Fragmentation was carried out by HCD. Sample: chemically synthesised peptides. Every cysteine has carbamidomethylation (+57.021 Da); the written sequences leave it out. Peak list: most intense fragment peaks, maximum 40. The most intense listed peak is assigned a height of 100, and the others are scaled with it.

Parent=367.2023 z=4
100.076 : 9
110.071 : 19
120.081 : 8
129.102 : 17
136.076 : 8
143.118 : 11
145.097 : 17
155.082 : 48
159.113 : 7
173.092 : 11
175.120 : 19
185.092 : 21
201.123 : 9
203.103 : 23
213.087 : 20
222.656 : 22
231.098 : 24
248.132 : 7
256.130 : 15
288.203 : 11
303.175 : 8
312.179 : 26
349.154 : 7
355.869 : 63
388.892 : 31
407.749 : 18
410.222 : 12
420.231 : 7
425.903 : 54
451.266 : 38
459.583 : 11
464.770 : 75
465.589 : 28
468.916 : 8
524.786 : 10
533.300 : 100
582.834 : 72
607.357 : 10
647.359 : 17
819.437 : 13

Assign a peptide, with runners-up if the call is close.
ATEVHNLQELRR (prob. 99%)

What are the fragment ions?
imm H at 110.07 | a2 at 145.10 | b2-H2O at 155.08 | b2 at 173.09 | y1 at 175.12 | int. TE-CO at 203.10 | int. TE-H2O at 213.09 | y3²⁺ at 222.66 | int. TE at 231.10 | y8³⁺ at 355.87 | y9³⁺ at 388.89 | y6²⁺ at 407.75 | y7²⁺ at 464.77 | y11³⁺ at 465.59 | y8-NH3²⁺ at 524.79 | y8²⁺ at 533.30 | y9²⁺ at 582.83 | y10²⁺ at 647.36

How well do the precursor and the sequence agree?
theoretical_mz=367.2022; error=+0.3 ppm.

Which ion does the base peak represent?
The ion at m/z 533.300 is y8²⁺, corresponding to the last 8 residues (HNLQELRR), charge 2+.